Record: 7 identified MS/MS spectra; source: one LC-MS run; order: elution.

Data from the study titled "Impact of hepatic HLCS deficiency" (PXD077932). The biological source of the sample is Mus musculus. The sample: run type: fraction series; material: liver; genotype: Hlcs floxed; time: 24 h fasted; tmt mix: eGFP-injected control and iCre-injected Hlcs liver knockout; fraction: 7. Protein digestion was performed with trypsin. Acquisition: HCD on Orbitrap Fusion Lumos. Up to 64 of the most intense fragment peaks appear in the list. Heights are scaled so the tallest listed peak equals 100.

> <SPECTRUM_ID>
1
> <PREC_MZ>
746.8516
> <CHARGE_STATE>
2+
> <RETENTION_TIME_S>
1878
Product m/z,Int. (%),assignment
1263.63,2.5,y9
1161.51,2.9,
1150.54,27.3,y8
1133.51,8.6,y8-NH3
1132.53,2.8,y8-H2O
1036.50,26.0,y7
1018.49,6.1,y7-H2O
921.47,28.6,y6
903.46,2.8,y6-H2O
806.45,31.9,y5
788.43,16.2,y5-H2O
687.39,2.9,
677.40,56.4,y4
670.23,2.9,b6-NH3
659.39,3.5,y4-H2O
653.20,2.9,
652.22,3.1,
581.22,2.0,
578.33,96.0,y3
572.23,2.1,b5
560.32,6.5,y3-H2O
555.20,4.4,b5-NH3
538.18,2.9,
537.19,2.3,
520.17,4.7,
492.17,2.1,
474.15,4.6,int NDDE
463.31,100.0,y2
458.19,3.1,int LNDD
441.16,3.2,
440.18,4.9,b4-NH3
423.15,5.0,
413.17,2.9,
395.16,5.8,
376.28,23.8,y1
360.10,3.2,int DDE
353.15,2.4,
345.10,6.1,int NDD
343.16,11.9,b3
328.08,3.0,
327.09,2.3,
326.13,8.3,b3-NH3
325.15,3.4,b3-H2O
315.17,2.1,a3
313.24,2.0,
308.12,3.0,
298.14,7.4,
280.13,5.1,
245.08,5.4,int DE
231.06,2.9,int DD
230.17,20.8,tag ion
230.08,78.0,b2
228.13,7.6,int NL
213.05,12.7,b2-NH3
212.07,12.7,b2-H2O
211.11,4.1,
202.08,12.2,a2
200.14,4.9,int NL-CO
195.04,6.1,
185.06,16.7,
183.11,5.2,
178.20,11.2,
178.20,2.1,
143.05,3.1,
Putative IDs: {"DNLNDDEVDSK[+229.1629]": 0.99}
Chemical formula: C57[13C]4H98N15[15N]O27 | Error: -0.4 ppm | Bond coverage: 9 of 10 | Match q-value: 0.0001 | Organism: Mus musculus

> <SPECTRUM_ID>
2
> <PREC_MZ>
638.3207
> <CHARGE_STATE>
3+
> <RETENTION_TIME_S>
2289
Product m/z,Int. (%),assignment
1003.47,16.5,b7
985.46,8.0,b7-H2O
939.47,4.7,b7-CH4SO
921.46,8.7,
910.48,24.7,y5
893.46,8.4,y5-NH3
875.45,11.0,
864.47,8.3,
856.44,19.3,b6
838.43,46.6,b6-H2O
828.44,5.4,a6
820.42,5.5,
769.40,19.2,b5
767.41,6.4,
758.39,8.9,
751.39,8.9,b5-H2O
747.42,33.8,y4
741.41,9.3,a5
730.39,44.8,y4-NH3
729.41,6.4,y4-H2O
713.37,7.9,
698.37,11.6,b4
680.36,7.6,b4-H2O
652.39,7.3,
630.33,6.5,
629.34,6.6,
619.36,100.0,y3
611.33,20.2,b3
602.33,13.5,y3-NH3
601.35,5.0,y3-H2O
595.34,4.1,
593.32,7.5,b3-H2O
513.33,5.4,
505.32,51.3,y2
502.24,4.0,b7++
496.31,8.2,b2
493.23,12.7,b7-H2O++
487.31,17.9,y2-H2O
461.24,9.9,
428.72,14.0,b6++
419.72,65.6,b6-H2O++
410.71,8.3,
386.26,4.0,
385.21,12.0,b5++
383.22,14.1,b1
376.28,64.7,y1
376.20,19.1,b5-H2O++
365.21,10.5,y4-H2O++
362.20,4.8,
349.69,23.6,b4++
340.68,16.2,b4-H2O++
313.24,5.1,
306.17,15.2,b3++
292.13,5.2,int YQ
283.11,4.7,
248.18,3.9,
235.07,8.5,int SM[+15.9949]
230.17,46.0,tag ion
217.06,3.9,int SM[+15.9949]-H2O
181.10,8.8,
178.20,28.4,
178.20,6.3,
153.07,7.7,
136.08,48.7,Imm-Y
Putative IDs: {"[+229.1629]-H[+15.9949]IDSASM[+15.9949]YQNEK[+229.1629]": 0.90}
Chemical formula: C75[13C]8H131N19[15N]2O28S | Error: +0.0 ppm | Bond coverage: 11 of 11 | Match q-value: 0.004 | Organism: Mus musculus

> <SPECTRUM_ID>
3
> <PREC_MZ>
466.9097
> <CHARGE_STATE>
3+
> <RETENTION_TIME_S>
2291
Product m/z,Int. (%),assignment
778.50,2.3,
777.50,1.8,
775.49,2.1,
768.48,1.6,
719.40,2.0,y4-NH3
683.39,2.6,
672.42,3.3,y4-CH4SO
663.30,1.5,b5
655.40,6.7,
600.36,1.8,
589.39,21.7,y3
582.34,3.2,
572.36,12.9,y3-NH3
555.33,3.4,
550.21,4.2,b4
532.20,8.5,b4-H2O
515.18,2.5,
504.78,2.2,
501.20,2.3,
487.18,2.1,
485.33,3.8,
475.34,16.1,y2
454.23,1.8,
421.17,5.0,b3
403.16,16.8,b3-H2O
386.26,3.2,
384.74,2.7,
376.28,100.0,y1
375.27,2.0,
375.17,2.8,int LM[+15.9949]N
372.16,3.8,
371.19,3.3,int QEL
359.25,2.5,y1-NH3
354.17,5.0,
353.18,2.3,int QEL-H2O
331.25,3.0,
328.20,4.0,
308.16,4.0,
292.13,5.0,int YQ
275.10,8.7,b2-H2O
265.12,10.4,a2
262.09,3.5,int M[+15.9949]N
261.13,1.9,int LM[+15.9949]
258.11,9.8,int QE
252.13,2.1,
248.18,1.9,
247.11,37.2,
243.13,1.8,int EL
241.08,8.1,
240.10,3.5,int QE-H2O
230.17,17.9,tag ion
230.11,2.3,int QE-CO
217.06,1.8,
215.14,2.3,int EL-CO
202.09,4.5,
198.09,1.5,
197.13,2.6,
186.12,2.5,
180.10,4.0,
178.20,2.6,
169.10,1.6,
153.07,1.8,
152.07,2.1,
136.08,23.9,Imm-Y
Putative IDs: {"EYQELM[+15.9949]NVK[+229.1629]": 0.98}
Chemical formula: C58[13C]4H100N13[15N]O20S | Error: +0.7 ppm | Bond coverage: 6 of 8 | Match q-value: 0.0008

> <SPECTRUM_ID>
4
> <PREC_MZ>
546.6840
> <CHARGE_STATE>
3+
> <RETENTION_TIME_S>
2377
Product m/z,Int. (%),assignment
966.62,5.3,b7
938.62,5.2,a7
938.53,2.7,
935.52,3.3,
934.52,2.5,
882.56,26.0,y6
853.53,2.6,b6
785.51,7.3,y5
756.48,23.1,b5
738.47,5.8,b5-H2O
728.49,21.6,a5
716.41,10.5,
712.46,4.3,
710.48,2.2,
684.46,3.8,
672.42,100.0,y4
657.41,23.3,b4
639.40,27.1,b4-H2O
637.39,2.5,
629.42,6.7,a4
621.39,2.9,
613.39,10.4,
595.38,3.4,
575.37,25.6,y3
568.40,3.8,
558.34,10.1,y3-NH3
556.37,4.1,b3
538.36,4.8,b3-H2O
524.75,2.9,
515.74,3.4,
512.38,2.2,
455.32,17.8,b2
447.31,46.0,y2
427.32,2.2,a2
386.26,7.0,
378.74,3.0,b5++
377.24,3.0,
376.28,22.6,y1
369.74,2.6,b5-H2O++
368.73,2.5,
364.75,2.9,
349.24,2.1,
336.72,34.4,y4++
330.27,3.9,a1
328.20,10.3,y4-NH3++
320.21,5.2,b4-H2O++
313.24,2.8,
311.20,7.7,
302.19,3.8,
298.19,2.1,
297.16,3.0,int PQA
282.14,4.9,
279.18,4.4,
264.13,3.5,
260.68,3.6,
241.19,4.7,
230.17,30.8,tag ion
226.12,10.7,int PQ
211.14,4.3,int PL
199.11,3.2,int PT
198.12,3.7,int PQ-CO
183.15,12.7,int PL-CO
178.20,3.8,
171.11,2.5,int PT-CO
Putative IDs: {"K[+229.1629]PTTVPLPQAK[+229.1629]": 0.99}
Chemical formula: C70[13C]8H134N16[15N]2O19 | Error: +1.2 ppm | Bond coverage: 9 of 10 | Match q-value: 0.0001 | Organism: Mus musculus

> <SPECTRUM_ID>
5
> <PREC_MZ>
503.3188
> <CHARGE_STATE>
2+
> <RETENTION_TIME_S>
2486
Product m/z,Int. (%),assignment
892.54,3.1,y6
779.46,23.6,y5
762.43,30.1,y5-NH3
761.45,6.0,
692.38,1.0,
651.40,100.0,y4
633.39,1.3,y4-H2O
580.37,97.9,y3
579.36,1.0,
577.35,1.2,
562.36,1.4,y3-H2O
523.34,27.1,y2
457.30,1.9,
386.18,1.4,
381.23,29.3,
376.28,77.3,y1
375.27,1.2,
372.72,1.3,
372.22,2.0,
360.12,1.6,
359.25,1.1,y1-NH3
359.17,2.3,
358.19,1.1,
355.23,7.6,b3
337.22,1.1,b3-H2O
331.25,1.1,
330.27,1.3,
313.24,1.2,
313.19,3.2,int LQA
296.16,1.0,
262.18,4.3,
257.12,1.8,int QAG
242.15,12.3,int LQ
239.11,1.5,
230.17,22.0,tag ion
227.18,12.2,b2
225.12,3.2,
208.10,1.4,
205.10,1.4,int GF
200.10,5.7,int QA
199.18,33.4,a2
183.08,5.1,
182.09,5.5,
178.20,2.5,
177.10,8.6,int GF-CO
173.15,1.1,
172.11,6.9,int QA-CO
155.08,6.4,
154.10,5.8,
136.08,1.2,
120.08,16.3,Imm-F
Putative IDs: {"ILQAGFK[+229.1629]": 0.99}
Chemical formula: C45[13C]4H81N10[15N]O11 | Error: +0.9 ppm | Bond coverage: 6 of 6 | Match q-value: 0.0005 | Organism: Mus musculus

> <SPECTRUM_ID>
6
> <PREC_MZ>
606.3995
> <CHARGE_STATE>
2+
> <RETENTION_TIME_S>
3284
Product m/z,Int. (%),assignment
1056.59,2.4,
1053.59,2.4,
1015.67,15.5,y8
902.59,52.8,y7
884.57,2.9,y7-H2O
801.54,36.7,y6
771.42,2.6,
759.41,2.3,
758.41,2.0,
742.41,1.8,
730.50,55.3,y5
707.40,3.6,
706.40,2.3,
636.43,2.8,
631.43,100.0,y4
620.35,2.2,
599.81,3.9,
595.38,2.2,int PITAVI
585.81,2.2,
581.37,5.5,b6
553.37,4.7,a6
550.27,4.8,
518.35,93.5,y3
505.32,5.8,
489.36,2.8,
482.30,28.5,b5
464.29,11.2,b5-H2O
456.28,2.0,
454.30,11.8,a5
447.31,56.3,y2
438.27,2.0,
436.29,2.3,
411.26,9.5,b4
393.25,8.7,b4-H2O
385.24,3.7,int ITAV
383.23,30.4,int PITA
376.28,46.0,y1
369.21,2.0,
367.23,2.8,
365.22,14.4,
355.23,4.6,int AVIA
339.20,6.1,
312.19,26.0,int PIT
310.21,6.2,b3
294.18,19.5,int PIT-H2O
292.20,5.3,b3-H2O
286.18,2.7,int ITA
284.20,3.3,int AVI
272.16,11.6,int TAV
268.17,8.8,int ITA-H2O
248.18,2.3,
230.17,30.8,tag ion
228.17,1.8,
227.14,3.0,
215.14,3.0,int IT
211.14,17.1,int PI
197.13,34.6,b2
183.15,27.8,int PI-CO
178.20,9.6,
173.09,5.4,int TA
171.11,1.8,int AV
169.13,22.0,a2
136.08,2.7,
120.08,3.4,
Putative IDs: {"VPITAVIAAK[+229.1629]": 0.99}
Chemical formula: C54[13C]4H103N12[15N]O14 | Error: -0.6 ppm | Bond coverage: 8 of 9 | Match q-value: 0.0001 | Organism: Mus musculus

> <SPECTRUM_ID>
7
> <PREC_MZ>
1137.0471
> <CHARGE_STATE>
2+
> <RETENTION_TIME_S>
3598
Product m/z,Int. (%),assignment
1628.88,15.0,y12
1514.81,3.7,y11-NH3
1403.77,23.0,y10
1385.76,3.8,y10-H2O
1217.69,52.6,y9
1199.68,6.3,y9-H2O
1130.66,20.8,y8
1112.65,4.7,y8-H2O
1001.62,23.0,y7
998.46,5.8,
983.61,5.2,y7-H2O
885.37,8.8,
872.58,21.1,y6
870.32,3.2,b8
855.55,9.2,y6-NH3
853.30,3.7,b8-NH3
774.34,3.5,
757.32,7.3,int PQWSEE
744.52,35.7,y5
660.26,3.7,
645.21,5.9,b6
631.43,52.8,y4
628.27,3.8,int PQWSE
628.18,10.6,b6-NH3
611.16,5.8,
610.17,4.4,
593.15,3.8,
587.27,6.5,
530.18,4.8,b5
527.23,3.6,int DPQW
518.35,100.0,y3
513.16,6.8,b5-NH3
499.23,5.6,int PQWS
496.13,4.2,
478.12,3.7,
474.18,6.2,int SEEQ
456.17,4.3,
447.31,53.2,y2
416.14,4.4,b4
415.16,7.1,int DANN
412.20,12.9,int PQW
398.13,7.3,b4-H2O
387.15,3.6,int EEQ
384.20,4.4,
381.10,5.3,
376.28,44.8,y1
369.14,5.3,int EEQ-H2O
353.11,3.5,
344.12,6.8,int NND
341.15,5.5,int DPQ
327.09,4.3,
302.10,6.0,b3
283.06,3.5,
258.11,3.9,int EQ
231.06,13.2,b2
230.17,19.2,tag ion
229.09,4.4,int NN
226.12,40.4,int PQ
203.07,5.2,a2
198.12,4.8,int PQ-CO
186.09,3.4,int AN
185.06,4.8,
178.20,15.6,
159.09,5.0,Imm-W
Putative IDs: {"DDANNDPQWSEEQLIAAK[+229.1629]": 0.99}
Chemical formula: C94[13C]4H150N25[15N]O36 | Error: -0.6 ppm | Bond coverage: 15 of 17 | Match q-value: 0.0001 | Organism: Mus musculus